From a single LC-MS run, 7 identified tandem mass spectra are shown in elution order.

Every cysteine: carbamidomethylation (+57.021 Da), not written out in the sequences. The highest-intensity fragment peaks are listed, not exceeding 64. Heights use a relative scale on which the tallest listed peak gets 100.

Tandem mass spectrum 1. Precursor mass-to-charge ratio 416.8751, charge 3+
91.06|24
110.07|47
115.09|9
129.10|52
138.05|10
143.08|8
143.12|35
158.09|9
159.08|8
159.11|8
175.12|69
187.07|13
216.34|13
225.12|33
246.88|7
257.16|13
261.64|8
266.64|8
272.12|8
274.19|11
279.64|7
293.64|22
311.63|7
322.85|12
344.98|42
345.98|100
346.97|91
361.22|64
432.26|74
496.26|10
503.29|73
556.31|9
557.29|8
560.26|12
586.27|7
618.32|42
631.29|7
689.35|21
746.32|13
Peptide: AM(+15.99)RGQADAASVR
P(correct): 99%
Calculated monoisotopic mass: 1247.6041 Da; Explained intensity: 46%; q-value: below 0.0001; Source protein: Aspartyl/glutamyl-tRNA(Asn/Gln) amidotransferase subunit B (gatB, Q0RDI4); Species: Frankia alni; Stretches of unproven order: A1-Q5
Matched peaks: 115.09 is int AA-28, 143.08 is int AA, 158.09 is y1-17, 159.08 is int AS, 175.12 is y1, 187.07 is int AD, 257.16 is y2-17, 272.12 is b5-17^2+, 274.19 is y2, 361.22 is y3, 432.26 is y4, 496.26 is b5-64, 503.29 is y5, 560.26 is b5, 618.32 is y6, 631.29 is b6, 689.35 is y7, 746.32 is b7

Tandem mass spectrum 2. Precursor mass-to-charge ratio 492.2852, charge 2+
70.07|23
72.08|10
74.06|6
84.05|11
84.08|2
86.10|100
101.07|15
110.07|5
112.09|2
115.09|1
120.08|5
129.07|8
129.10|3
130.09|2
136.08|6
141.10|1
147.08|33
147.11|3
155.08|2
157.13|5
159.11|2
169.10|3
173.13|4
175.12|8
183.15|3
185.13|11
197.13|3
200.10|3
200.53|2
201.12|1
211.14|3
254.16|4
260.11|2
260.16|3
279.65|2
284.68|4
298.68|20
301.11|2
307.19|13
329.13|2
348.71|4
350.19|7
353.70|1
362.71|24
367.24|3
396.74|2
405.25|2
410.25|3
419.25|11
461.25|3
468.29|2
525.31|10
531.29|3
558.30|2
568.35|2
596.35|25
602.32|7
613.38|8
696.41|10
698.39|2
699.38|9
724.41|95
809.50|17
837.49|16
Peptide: RPLTGAQLAG
P(correct): 99%
Calculated monoisotopic mass: 982.5560 Da; Explained intensity: 77%; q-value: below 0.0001; Source protein: Two-component system response regulator (FRAAL5119, Q0RFI4); Species: Frankia alni; Stretches of unproven order: R1-P2, A9-G10
Matched peaks: 70.07 is Imm-P, 74.06 is Imm-T, 84.05 is Imm-Q-17, 86.10 is Imm-L/I, 101.07 is Imm-Q, 112.09 is Imm-R-17, 129.07 is y2-18, 147.08 is y2, 157.13 is int LA-28, 183.15 is int PL-28, 185.13 is int LA, 200.10 is int AQ, 211.14 is int PL, 254.16 is b2, 260.16 is y3, 298.68 is b6^2+, 353.70 is b7-18^2+, 362.71 is b7^2+, 367.24 is b3, 410.25 is b8-18^2+, 419.25 is b8^2+, 468.29 is b4, 525.31 is b5, 596.35 is b6, 696.41 is a7, 724.41 is b7, 809.50 is a8, 837.49 is b8

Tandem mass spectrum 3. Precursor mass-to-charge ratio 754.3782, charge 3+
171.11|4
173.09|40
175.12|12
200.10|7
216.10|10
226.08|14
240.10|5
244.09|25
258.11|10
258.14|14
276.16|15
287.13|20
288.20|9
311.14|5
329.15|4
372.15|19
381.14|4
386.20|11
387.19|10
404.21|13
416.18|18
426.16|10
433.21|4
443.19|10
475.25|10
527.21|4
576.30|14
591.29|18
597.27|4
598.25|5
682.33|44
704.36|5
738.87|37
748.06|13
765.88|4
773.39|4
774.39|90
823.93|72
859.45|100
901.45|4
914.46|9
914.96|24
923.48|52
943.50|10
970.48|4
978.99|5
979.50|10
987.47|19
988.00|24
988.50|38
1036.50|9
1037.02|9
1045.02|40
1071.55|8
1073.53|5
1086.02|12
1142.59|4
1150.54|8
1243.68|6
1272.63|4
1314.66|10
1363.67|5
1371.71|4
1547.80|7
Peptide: TANEQAVALGRYPDAQTAQEK
P(correct): 99%
Calculated monoisotopic mass: 2260.1084 Da; Explained intensity: 84%; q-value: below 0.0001; Source protein: Uncharacterized protein (FRAAL2692, Q0RMB3); Species: Frankia alni; Stretches of unproven order: T1-A2, G10-R11, D14-A15, E20-K21
Matched peaks: 171.11 is int AV, 173.09 is b2, 200.10 is int QA, 216.10 is int NE-28, 226.08 is int NE-18, 240.10 is int EQ-18, 244.09 is int NE, 258.11 is int EQ, 258.14 is y2-18, 276.16 is y2, 287.13 is b3, 311.14 is int EQA-18, 329.15 is int EQA, 372.15 is int NEQ, 386.20 is y3-18, 387.19 is y3-17, 404.21 is y3, 416.18 is b4, 443.19 is int ANEQ, 475.25 is y4, 527.21 is b5-17, 576.30 is y5, 597.27 is b6-18, 598.25 is b6-17, 682.33 is y12^2+, 704.36 is y6, 738.87 is y13^2+, 765.88 is y14-17^2+, 774.39 is y14^2+, 823.93 is y15^2+, 859.45 is y16^2+, 914.96 is y17-17^2+, 923.48 is y17^2+, 978.99 is y18-18^2+, 979.50 is y18-18^2+ 13C, 987.47 is y9, 988.00 is y18^2+, 988.50 is y18^2+ 13C, 1036.50 is y19-17^2+, 1045.02 is y19^2+, 1150.54 is y10, 1363.67 is y12, 1371.71 is b13

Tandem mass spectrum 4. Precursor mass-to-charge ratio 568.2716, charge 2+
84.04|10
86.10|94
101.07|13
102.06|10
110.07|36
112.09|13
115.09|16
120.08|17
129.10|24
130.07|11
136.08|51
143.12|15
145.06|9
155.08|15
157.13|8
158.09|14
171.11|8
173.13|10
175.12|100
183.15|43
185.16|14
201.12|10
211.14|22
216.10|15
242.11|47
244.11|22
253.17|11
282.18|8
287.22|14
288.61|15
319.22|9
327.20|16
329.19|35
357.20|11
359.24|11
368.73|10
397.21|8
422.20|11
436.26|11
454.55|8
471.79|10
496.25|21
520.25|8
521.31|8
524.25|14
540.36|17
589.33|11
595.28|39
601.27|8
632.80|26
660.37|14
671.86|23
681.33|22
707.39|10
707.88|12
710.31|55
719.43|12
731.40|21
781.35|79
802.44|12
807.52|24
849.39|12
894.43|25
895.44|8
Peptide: SGPLADAYADR
P(correct): 99%
Calculated monoisotopic mass: 1134.5306 Da; Explained intensity: 50%; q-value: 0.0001; Source protein: Uncharacterized protein (FRAAL2939, Q0RLM1); Species: Frankia alni; Stretches of unproven order: S1-G2, Y8-D10
Matched peaks: 86.10 is Imm-L/I, 112.09 is Imm-R-17, 136.08 is Imm-Y, 145.06 is b2, 155.08 is int GP, 158.09 is y1-17, 175.12 is y1, 183.15 is int PL-28, 211.14 is int PL, 242.11 is b3, 282.18 is int PLA, 397.21 is int PLAD, 496.25 is y9^2+, 524.25 is y4, 595.28 is y5, 710.31 is y6, 781.35 is y7, 894.43 is y8
Apparently also in the isolation window: LRRPAAAYAAATEALR (3+), giving 359.24 is y3, 589.33 is y5, 660.37 is y6, 731.40 is y7, 802.44 is y8

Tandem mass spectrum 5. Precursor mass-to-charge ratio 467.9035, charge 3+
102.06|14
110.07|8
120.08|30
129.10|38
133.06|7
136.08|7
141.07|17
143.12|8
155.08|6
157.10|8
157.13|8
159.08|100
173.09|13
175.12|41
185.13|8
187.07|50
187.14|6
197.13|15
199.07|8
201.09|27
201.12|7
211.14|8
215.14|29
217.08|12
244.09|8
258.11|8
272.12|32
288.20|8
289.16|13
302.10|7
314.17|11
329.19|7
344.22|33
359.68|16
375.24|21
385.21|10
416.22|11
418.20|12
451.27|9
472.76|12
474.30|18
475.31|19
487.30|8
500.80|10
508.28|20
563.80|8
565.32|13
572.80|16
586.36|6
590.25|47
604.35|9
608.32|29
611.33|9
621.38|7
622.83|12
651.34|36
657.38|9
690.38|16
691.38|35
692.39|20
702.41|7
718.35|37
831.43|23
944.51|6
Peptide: DAAEALLKGDENR
P(correct): 99%
Calculated monoisotopic mass: 1400.6896 Da; Explained intensity: 53%; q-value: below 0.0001; Source protein: Pyruvate dehydrogenase (FRAAL1802, Q0RPS6); Species: Frankia alni; Stretches of unproven order: D1-A2, G9-D10
Matched peaks: 102.06 is Imm-E, 157.13 is int AL-28, 159.08 is a2, 173.09 is int AE-28, 175.12 is y1, 185.13 is int AL, 187.07 is b2, 201.09 is int AE, 244.09 is int EN, 258.11 is b3, 272.12 is int AAE, 289.16 is y2, 302.10 is int GDE, 314.17 is int EAL, 359.68 is y6^2+, 385.21 is int AEAL, 416.22 is y7^2+, 418.20 is y3, 472.76 is y8^2+, 508.28 is y9^2+, 563.80 is y10-18^2+, 572.80 is y10^2+, 590.25 is y5, 608.32 is y11^2+, 718.35 is y6, 831.43 is y7, 944.51 is y8

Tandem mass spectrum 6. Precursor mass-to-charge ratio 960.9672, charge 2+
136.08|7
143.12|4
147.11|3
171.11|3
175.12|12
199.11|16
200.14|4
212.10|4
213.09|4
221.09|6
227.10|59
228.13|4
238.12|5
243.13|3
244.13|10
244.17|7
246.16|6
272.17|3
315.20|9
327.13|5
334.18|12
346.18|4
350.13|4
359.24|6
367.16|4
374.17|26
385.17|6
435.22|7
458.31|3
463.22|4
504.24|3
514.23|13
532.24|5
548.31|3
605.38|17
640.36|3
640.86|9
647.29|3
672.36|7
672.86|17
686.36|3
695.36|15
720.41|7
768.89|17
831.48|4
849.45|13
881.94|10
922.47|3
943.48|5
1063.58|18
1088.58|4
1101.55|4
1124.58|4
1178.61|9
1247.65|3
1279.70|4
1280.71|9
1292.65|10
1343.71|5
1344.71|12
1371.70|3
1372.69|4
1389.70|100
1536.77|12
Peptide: GTPEFPNDTIEDFVIAR
P(correct): 99%
Calculated monoisotopic mass: 1919.9265 Da; Explained intensity: 69%; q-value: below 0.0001; Source protein: Glutamate--tRNA ligase (gltX, Q0RF57); Species: Frankia alni; Stretches of unproven order: G1-T2, P3-E4, T9-I10
Matched peaks: 171.11 is int TP-28, 175.12 is y1, 199.11 is int TP, 212.10 is int PN, 227.10 is int PE, 228.13 is a3, 238.12 is b3-18, 243.13 is int IE, 246.16 is y2, 327.13 is int PND, 359.24 is y3, 367.16 is b4-18, 374.17 is int PEF, 385.17 is b4, 458.31 is y4, 504.24 is a5, 514.23 is b5-18, 532.24 is b5, 605.38 is y5, 695.36 is y12^2+, 720.41 is y6, 768.89 is y13^2+, 849.45 is y7, 881.94 is y15^2+, 1063.58 is y9, 1178.61 is y10, 1292.65 is y11, 1371.70 is y12-18, 1372.69 is y12-17, 1389.70 is y12, 1536.77 is y13
Apparently also in the isolation window: YGLIEPPAGVDVFM(+15.99)VAPK (2+), giving 147.11 is y1, 221.09 is b2, 244.17 is y2, 315.20 is y3, 334.18 is b3, 922.47 is y8, 1343.71 is y13

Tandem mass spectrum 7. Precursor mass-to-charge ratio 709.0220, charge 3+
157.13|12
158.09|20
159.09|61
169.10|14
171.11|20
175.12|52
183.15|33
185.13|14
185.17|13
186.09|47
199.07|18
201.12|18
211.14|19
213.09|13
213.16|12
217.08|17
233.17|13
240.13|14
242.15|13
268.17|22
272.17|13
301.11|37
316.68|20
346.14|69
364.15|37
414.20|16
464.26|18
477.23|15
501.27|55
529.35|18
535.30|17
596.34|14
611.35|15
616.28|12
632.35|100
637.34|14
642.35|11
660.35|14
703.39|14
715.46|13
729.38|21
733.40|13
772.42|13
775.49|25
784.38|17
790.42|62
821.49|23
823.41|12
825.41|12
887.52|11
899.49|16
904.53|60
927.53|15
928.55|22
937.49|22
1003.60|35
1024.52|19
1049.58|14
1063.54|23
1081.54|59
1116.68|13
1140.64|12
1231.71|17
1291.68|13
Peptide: DTFIWGNPLGSFGTPAAFAR
P(correct): 99%
Calculated monoisotopic mass: 2124.0429 Da; Explained intensity: 53%; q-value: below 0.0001; Source protein: Branched-chain amino acid ABC transporter, amino acid-binding protein (FRAAL3527, Q0RJZ0); Species: Frankia alni; Stretches of unproven order: D1-T2, W5-N7, P8-L9, A17-A19
Matched peaks: 158.09 is y1-17, 159.09 is Imm-W, 169.10 is int PA, 171.11 is int LG, 175.12 is y1, 183.15 is int PL-28, 199.07 is b2-18, 211.14 is int PL, 217.08 is b2, 240.13 is int PAA, 268.17 is int PLG, 316.68 is y6^2+, 346.14 is b3-18, 364.15 is b3, 464.26 is y4, 477.23 is b4, 535.30 is y5, 632.35 is y6, 637.34 is y13-18^2+, 733.40 is y7, 772.42 is y8-18, 790.42 is y8, 937.49 is y9, 1024.52 is y10, 1063.54 is y11-18, 1081.54 is y11, 1291.68 is y13
Apparently also in the isolation window: NADLVEFVGLLAR (2+), giving 186.09 is b2, 301.11 is b3, 775.49 is y7, 904.53 is y8, 1003.60 is y9, 1116.68 is y10, 1231.71 is y11

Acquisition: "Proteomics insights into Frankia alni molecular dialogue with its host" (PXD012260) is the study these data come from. Biological source: Frankia alni ACN14a. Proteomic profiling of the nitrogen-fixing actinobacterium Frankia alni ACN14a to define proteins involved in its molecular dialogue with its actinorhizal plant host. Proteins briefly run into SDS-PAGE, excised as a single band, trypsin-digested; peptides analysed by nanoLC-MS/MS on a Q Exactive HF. Recorded for this sample: strain: ACN14a. Proteolytic enzyme: trypsin.